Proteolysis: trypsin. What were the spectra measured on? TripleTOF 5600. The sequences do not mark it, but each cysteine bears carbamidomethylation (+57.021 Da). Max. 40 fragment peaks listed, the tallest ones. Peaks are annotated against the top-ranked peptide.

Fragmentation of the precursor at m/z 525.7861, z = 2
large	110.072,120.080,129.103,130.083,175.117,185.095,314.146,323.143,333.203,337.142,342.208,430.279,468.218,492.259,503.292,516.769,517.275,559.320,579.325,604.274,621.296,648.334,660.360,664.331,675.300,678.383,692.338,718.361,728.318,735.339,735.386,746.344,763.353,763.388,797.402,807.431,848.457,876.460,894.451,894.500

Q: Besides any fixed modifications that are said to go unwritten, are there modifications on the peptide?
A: No reportable modification.

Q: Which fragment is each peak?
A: 120.08 = imm F | 175.12 = y1 | 342.21 = y3-NH3 | 430.28 = y4 | 492.26 = b4 | 517.28 = p-NH3 2+ | 559.32 = y5 | 604.27 = b5-NH3 | 621.30 = b5 | 660.36 = y6 | 675.30 = b6-NH3 | 692.34 = b6 | 746.34 = b7-NH3 | 763.39 = b7 | 807.43 = y7 | 848.46 = a8 | 876.46 = b8 | 894.45 = y8

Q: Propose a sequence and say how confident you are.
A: RSFTEAAIR (prob. 99%)

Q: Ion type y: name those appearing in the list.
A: y1, y4, y5, y6, y7 and y8.